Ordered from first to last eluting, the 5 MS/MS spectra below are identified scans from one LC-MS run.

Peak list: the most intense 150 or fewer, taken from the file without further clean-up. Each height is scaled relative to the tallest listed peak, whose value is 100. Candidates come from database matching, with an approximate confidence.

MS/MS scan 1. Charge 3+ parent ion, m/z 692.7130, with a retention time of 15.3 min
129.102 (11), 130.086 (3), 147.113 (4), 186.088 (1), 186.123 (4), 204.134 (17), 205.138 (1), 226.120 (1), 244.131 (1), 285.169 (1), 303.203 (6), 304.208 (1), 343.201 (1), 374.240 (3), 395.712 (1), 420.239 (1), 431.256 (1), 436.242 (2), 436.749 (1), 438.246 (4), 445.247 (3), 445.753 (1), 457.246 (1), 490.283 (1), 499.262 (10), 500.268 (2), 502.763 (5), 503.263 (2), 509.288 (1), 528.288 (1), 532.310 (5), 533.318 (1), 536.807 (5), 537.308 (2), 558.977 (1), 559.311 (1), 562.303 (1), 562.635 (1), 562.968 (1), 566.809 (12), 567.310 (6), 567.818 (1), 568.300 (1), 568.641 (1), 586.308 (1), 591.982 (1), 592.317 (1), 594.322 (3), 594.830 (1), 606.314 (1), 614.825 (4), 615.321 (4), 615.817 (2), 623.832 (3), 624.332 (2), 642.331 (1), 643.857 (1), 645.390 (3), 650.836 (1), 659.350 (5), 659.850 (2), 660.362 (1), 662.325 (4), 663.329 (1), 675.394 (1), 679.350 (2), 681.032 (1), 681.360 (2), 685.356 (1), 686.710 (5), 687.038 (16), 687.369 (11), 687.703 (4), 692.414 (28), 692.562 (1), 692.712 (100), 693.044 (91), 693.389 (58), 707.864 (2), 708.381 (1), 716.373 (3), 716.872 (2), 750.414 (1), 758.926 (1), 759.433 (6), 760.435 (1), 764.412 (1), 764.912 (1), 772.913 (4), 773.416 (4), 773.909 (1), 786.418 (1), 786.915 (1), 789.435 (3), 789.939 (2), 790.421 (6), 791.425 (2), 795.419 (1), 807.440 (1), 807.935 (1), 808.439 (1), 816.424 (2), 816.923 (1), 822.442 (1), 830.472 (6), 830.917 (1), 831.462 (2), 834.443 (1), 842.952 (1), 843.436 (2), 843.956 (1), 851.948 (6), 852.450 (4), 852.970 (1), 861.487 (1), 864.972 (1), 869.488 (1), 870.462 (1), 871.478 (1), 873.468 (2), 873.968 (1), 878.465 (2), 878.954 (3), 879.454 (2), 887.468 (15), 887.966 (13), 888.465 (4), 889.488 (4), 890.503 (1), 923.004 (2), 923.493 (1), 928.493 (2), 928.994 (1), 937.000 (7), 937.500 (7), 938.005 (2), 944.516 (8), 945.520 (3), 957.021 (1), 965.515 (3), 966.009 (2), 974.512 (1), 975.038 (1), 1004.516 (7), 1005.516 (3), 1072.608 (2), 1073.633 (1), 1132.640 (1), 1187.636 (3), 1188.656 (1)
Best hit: AGRVDYKVDKNANISAAVGK, almost certain, 99%
Bonds covered: 16 of 19
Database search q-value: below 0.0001
Peak annotations: 129.102 -> y1-H2O | 130.086 -> y1-NH3 | 147.113 -> y1 | 186.088 -> internal-NA | 186.123 -> y2-H2O | 204.134 -> y2 | 205.138 -> y2 isotope | 244.131 -> internal-DK | 285.169 -> b3 | 303.203 -> y3 | 304.208 -> y3 isotope | 374.240 -> y4 | 395.712 -> b7 2+ | 436.242 -> b8-H2O 2+ | 445.247 -> b8 2+ | 499.262 -> b5 | 500.268 -> b5 isotope | 502.763 -> b9 2+ | 503.263 -> b9 2+ isotope | 532.310 -> y6 | 533.318 -> y6 isotope | 536.807 -> y11 2+ | 537.308 -> y11 2+ isotope | 566.809 -> b10 2+ | 567.310 -> b10 2+ isotope | 594.322 -> y12 2+ | 614.825 -> b11-H2O 2+ | 615.321 -> b11-H2O 2+ isotope | 615.817 -> b11-H2O 2+ 2nd isotope | 623.832 -> b11 2+ | 624.332 -> b11 2+ isotope | 643.857 -> y13 2+ | 645.390 -> y7 | 650.836 -> b12-NH3 2+ | 659.350 -> b12 2+ | 659.850 -> b12 2+ isotope | 662.325 -> b6 | 663.329 -> b6 isotope | 686.710 -> p-H2O 3+ | 687.038 -> p-NH3 3+ | 687.369 -> p-NH3 3+ isotope | 687.703 -> p-NH3 3+ 2nd isotope | 692.712 -> p 3+ | 693.044 -> p 3+ isotope | 707.864 -> b13-NH3 2+ | 716.373 -> b13 2+ | 716.872 -> b13 2+ isotope | 759.433 -> y8 | 760.435 -> y8 isotope | 772.913 -> b14 2+ | 773.416 -> b14 2+ isotope | 789.435 -> y15 2+ | 789.939 -> y15 2+ isotope | 790.421 -> b7 | 791.425 -> b7 isotope | 816.424 -> b15 2+ | 816.923 -> b15 2+ isotope | 830.472 -> y9 | 843.436 -> b16-NH3 2+ | 851.948 -> b16 2+ | 852.450 -> b16 2+ isotope | 871.478 -> b8-H2O | 878.465 -> b17-H2O 2+ | 878.954 -> b17-NH3 2+ | 879.454 -> b17-NH3 2+ isotope | 887.468 -> b17 2+ | 887.966 -> b17 2+ isotope | 888.465 -> b17 2+ 2nd isotope | 889.488 -> b8 | 928.493 -> b18-NH3 2+ | 928.994 -> b18-NH3 2+ isotope | 937.000 -> b18 2+ | 937.500 -> b18 2+ isotope | 938.005 -> b18 2+ 2nd isotope | 944.516 -> y10 | 945.520 -> y10 isotope | 965.515 -> b19 2+ | 966.009 -> b19 2+ isotope | 1004.516 -> b9 | 1005.516 -> b9 isotope | 1072.608 -> y11 | 1187.636 -> y12

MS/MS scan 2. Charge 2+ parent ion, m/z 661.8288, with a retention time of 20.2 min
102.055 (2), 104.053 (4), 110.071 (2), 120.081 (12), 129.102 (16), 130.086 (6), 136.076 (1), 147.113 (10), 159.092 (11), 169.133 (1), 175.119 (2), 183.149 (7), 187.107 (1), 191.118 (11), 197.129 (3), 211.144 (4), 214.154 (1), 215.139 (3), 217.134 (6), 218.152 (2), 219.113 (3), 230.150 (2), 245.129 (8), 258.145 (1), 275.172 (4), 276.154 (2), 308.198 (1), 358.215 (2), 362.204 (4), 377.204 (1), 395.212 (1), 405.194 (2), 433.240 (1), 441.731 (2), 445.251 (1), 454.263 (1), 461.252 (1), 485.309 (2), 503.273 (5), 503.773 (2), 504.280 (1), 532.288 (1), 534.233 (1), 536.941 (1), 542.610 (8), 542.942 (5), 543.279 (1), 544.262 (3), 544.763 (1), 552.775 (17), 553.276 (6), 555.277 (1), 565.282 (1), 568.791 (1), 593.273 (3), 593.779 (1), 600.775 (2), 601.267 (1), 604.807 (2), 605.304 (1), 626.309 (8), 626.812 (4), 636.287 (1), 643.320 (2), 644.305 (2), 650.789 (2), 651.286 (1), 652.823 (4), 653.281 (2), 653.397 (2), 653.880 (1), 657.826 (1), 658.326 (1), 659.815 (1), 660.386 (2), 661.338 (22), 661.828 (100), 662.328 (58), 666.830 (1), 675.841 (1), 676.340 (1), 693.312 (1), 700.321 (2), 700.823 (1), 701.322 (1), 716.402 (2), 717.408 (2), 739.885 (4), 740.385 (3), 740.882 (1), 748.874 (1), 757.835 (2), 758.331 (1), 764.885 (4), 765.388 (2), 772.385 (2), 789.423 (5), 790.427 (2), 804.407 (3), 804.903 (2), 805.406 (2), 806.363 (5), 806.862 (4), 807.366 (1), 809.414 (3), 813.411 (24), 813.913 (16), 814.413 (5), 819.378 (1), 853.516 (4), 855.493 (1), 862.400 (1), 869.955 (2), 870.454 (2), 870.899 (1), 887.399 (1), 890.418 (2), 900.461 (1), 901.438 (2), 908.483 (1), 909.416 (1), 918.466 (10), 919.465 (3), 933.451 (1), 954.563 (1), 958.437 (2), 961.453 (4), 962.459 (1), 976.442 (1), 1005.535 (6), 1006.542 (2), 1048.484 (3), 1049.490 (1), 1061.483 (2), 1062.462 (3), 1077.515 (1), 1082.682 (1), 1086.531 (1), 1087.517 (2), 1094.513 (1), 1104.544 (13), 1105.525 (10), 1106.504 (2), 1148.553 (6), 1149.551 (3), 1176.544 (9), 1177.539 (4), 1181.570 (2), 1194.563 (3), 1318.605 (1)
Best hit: AFWEERAASGAK, almost certain, 99%
Bonds covered: 10 of 11
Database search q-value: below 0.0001
Peak annotations: 102.055 -> imm E | 120.081 -> imm F | 129.102 -> y1-H2O | 130.086 -> y1-NH3 | 147.113 -> y1 | 159.092 -> imm W | 191.118 -> a2 | 218.152 -> y2 | 219.113 -> b2 | 258.145 -> y3-NH3 | 275.172 -> y3 | 362.204 -> y4 | 395.212 -> y8 2+ | 405.194 -> b3 | 433.240 -> y5 | 534.233 -> b4 | 552.775 -> y10 2+ | 553.276 -> y10 2+ isotope | 626.309 -> y11 2+ | 626.812 -> y11 2+ isotope | 652.823 -> p-H2O 2+ | 661.828 -> p 2+ | 662.328 -> p 2+ isotope | 789.423 -> y8 | 790.427 -> y8 isotope | 819.378 -> b6 | 890.418 -> b7 | 900.461 -> y9-H2O | 901.438 -> y9-NH3 | 918.466 -> y9 | 919.465 -> y9 isotope | 961.453 -> b8 | 962.459 -> b8 isotope | 1048.484 -> b9 | 1049.490 -> b9 isotope | 1086.531 -> y10-H2O | 1104.544 -> y10 | 1148.553 -> a11 | 1149.551 -> a11 isotope | 1176.544 -> b11 | 1177.539 -> b11 isotope
Likely interfering peptide: FPLPPLHSGKTNESTTKE/3 at m/z 661.68, with 245.129 -> b2 | 276.154 -> y2 | 358.215 -> b3 | 377.204 -> y3 | 565.282 -> y5 | 909.416 -> y8 | 1181.570 -> y11

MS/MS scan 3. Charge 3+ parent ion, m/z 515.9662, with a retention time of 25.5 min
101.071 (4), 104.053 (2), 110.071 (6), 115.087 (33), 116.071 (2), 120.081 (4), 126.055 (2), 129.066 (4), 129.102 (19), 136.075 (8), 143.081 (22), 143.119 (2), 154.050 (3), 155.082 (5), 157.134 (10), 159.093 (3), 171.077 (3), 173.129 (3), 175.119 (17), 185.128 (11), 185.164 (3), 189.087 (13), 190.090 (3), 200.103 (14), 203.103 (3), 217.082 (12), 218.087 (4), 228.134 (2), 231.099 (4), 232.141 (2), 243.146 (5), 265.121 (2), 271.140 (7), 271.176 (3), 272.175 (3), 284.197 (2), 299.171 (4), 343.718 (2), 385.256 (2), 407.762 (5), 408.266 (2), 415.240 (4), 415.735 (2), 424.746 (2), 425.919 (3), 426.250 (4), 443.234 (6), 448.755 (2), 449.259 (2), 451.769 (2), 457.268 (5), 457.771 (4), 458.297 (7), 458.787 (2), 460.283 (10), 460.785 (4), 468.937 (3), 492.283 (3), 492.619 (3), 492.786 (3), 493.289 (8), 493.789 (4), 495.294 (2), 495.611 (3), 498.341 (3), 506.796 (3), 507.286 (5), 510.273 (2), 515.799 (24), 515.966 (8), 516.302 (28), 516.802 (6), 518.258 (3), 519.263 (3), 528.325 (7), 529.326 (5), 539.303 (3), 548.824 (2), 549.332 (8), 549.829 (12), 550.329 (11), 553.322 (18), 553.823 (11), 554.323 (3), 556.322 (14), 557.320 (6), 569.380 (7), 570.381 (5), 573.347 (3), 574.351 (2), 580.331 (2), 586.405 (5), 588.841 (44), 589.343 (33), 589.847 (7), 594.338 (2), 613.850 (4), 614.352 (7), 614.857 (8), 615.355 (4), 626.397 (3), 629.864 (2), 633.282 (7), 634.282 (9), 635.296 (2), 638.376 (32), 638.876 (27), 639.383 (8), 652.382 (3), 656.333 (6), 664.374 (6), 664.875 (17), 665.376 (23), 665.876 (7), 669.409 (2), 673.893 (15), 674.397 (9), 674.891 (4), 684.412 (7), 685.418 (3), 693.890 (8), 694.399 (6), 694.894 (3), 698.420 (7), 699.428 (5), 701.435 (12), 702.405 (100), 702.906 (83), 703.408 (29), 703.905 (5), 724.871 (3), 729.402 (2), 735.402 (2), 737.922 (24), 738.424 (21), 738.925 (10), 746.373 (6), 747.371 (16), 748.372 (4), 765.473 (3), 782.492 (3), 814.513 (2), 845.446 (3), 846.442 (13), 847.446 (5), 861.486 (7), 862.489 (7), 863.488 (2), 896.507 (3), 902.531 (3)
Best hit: AAGAVAWHLLPQRR, almost certain, 99%
Bonds covered: 10 of 13
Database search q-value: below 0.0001
Peak annotations: 101.071 -> imm Q | 110.071 -> imm H | 115.087 -> a2 | 129.066 -> internal-AG | 143.081 -> b2 | 159.093 -> imm W | 175.119 -> y1 | 200.103 -> b3 | 228.134 -> internal-GAV | 243.146 -> a4 | 271.140 -> b4 | 299.171 -> internal-AGAV | 451.769 -> y7-NH3 2+ | 460.283 -> y7 2+ | 460.785 -> y7 2+ isotope | 492.283 -> y13 3+ | 492.619 -> y13 3+ isotope | 515.966 -> p 3+ | 539.303 -> y4-NH3 | 553.322 -> y8 2+ | 553.823 -> y8 2+ isotope | 554.323 -> y8 2+ 2nd isotope | 580.331 -> y9-NH3 2+ | 588.841 -> y9 2+ | 589.343 -> y9 2+ isotope | 589.847 -> y9 2+ 2nd isotope | 629.864 -> y10-NH3 2+ | 638.376 -> y10 2+ | 638.876 -> y10 2+ isotope | 639.383 -> y10 2+ 2nd isotope | 665.376 -> y11-NH3 2+ | 665.876 -> y11-NH3 2+ isotope | 669.409 -> y5 | 673.893 -> y11 2+ | 674.397 -> y11 2+ isotope | 693.890 -> y12-NH3 2+ | 702.405 -> y12 2+ | 702.906 -> y12 2+ isotope | 703.408 -> y12 2+ 2nd isotope | 703.905 -> y12 2+ 3rd isotope | 737.922 -> y13 2+ | 738.424 -> y13 2+ isotope | 738.925 -> y13 2+ 2nd isotope | 746.373 -> b8-H2O | 765.473 -> y6-NH3 | 782.492 -> y6 | 902.531 -> y7-NH3

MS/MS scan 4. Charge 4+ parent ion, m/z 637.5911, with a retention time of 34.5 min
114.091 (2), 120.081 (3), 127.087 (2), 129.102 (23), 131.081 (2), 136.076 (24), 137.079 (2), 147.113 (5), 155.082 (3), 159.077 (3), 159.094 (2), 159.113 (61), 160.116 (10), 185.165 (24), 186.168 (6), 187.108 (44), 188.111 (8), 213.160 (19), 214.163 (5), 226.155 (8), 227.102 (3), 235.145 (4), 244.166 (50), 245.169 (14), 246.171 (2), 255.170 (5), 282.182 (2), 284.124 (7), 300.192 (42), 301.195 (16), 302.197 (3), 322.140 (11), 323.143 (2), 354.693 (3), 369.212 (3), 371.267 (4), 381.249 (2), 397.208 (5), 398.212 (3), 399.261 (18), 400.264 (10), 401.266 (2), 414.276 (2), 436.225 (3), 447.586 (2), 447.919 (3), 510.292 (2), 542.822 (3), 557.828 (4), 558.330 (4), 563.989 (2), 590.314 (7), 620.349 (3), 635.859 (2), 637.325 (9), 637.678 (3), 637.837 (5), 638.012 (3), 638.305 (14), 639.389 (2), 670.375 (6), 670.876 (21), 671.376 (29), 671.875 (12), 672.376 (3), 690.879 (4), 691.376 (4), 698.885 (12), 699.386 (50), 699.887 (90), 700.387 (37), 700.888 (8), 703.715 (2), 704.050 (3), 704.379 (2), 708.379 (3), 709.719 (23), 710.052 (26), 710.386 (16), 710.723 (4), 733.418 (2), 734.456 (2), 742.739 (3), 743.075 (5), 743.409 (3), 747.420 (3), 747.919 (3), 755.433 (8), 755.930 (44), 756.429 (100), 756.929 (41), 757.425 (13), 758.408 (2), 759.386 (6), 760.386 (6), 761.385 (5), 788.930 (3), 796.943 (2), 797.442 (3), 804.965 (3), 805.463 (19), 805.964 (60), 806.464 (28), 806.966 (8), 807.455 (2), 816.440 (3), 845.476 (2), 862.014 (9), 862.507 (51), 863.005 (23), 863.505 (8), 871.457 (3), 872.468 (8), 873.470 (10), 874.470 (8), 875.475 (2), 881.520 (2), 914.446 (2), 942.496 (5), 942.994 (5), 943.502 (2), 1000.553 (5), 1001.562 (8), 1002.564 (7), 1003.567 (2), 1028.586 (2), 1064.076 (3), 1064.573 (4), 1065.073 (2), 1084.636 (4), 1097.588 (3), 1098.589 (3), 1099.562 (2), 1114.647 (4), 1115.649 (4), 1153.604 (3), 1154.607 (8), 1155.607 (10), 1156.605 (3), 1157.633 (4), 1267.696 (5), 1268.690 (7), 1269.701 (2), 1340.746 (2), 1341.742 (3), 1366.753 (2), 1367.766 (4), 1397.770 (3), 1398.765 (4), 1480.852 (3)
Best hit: TGYVPGRTPAQYVEFFKKYAPK, highly likely, 90%
Bonds covered: 9 of 21
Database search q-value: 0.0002
Peak annotations: 120.081 -> imm F | 129.102 -> y1-H2O | 131.081 -> a2 | 136.076 -> imm Y | 137.079 -> imm Y isotope | 147.113 -> y1 | 159.077 -> b2 | 226.155 -> y2-H2O | 244.166 -> y2 | 245.169 -> y2 isotope | 246.171 -> y2 2nd isotope | 322.140 -> b3 | 323.143 -> b3 isotope | 620.349 -> y10-NH3 2+ | 709.719 -> y18 3+ | 710.052 -> y18 3+ isotope | 710.386 -> y18 3+ 2nd isotope | 710.723 -> y18 3+ 3rd isotope | 734.456 -> y6 | 742.739 -> y19 3+ | 743.075 -> y19 3+ isotope | 743.409 -> y19 3+ 2nd isotope | 760.386 -> b14 2+ | 881.520 -> y7 | 1028.586 -> y8 | 1064.076 -> y18 2+ | 1064.573 -> y18 2+ isotope | 1065.073 -> y18 2+ 2nd isotope | 1157.633 -> y9
Likely interfering peptide: SVIVIGPELKLNQCGLPK/3 at m/z 636.71, with 187.108 -> b2 | 300.192 -> b3 | 399.261 -> b4 | 759.386 -> y7 | 872.468 -> y8

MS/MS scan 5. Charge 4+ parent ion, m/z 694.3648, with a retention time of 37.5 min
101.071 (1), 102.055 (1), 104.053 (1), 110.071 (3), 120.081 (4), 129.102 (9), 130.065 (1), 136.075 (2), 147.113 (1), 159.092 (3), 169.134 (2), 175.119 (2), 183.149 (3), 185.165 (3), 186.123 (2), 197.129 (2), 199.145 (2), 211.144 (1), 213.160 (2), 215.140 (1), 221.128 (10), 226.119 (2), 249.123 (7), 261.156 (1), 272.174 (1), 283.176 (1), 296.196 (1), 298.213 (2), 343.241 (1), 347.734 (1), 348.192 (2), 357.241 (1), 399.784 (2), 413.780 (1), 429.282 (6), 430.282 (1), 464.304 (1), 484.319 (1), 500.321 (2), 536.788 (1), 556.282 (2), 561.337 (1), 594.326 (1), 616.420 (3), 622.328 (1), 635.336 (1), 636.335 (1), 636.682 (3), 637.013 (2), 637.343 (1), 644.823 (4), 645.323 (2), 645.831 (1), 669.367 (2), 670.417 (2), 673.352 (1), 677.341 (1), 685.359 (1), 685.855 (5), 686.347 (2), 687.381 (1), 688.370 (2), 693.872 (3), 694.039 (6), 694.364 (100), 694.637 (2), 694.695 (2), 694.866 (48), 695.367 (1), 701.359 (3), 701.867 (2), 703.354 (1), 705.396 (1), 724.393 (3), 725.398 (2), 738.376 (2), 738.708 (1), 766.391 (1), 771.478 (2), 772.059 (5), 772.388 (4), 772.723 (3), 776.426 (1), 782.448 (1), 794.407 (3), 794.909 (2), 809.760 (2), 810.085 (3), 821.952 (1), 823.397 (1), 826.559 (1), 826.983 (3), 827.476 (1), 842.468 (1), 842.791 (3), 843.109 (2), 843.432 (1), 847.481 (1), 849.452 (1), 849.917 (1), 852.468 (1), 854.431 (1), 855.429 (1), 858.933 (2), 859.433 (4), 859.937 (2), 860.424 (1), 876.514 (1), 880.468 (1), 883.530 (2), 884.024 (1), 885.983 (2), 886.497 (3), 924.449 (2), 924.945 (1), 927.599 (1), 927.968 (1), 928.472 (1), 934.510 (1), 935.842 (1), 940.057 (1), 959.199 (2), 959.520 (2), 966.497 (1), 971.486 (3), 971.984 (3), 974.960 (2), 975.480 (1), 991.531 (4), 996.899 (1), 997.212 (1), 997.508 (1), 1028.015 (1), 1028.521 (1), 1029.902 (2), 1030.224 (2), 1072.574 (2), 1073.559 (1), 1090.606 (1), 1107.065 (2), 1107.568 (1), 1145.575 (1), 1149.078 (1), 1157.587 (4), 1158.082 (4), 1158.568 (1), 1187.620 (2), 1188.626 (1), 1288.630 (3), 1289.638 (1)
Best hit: TFVITGTLSHPRDYFEQLIASHGGK, almost certain, 99%
Bonds covered: 13 of 24
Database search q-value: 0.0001
Peak annotations: 101.071 -> imm Q | 102.055 -> imm E | 110.071 -> imm H | 120.081 -> imm F | 129.102 -> y1-H2O | 136.075 -> imm Y | 147.113 -> y1 | 186.123 -> y2-H2O | 221.128 -> a2 | 249.123 -> b2 | 261.156 -> y3 | 298.213 -> internal-LIA | 348.192 -> b3 | 556.282 -> y6 | 669.367 -> y7 | 694.364 -> p 4+ | 738.376 -> y20 3+ | 738.708 -> y20 3+ isotope | 772.059 -> y21 3+ | 772.388 -> y21 3+ isotope | 772.723 -> y21 3+ 2nd isotope | 782.448 -> y8 | 809.760 -> y22 3+ | 842.791 -> y23 3+ | 859.433 -> y15 2+ | 859.937 -> y15 2+ isotope | 924.449 -> b16-NH3 2+ | 924.945 -> b16-NH3 2+ isotope | 927.968 -> y16 2+ | 928.472 -> y16 2+ isotope | 971.486 -> y17 2+ | 971.984 -> y17 2+ isotope | 1028.015 -> y18 2+ | 1028.521 -> y18 2+ isotope | 1107.065 -> y20 2+ | 1107.568 -> y20 2+ isotope | 1149.078 -> y21-NH3 2+ | 1157.587 -> y21 2+ | 1158.082 -> y21 2+ isotope
Likely interfering peptide: KLKFVPITMEWLTDGEDTGLAPGKK/4 at m/z 694.38, with 429.282 -> y4 | 500.321 -> y5 | 616.420 -> b5 | 771.478 -> y8 | 826.559 -> b7 | 886.497 -> y9 | 927.599 -> b8

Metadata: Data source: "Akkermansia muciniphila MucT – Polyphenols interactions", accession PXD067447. Sample organism: Akkermansia muciniphila ATCC BAA-835. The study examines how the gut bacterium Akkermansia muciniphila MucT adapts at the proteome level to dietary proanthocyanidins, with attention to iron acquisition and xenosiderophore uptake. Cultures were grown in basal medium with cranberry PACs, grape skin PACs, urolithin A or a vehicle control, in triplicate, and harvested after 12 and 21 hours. Experimental condition: strain: MucT (ATCC BAA-835); material: cells; medium: basal medium; treatment: vehicle control; time: 12 h. Proteins were cut into peptides with trypsin. Run on Orbitrap Exploris 480, fragmented with HCD.